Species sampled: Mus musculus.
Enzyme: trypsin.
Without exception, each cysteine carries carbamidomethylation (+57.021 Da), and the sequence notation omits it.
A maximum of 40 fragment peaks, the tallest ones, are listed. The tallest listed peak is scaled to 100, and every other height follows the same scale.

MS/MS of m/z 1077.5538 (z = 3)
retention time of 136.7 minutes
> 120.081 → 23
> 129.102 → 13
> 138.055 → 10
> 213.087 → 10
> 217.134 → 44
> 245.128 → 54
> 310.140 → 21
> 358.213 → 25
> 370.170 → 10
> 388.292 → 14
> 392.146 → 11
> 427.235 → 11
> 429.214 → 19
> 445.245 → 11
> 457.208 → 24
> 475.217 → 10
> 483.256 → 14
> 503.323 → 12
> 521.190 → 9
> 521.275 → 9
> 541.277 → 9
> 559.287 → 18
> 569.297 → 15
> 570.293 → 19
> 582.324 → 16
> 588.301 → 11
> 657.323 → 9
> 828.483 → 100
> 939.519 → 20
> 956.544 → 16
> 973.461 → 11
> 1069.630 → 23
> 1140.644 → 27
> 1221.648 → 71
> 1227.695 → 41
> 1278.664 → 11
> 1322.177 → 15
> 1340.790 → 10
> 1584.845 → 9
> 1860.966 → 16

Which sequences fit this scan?
  ETPFLSNPGTNLVFEDEISALQPEVDKLK, firm

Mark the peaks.
120.081,immonium F
129.102,y1-H2O
213.087,b2-H2O
217.134,int(PF-CO)
245.128,int(PF)
310.140,b3-H2O
358.213,int(PFL)
370.170,int(NPGT)
388.292,y3
392.146,int(FED)
445.245,int(PFLS)
457.208,b4-H2O
475.217,b4
483.256,int(PGTNL)
503.323,y4
521.190,int(FEDE)
559.287,int(PFLSN)
569.297,int(PEVDK)
570.293,b5-H2O
582.324,int(PGTNLV)
588.301,b5
657.323,b6-H2O
828.483,y7
939.519,y8-NH3
956.544,y8
1069.630,y9
1140.644,y10
1221.648,y22²⁺
1227.695,y11
1278.664,y23²⁺
1322.177,y24²⁺
1340.790,y12
1584.845,y14
1860.966,y16

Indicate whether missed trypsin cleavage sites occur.
The enzyme failed to cut after K27, giving a count of 1.